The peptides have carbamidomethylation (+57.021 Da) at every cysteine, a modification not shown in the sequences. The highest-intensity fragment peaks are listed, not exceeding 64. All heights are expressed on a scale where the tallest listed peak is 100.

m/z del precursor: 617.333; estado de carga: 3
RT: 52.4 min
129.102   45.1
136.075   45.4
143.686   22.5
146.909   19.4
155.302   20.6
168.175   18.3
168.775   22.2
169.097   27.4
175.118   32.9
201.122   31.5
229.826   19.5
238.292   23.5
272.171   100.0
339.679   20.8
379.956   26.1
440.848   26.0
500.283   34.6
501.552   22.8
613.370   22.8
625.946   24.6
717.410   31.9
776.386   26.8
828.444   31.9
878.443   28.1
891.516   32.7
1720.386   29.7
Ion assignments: 175.118: y1 +R, 500.283: y4 +PEV, 613.370: y5 +L, 828.444: y7 +SQ, 776.386: b7
Proposed peptides:
1. KSIDAFNFVSQLPEVR: 0.90
Calculated mass: 1848.9734 Da
Protein's organism: Toxoplasma gondii
Residues whose order the peaks leave open: K1-N7, F8-V9, S10-Q11, P13-V15

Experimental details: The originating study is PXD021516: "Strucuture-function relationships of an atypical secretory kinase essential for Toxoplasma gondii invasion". The sample comes from Toxoplasma gondii GT1. Protein digestion was performed with trypsin. What were the spectra measured on? Q Exactive Plus.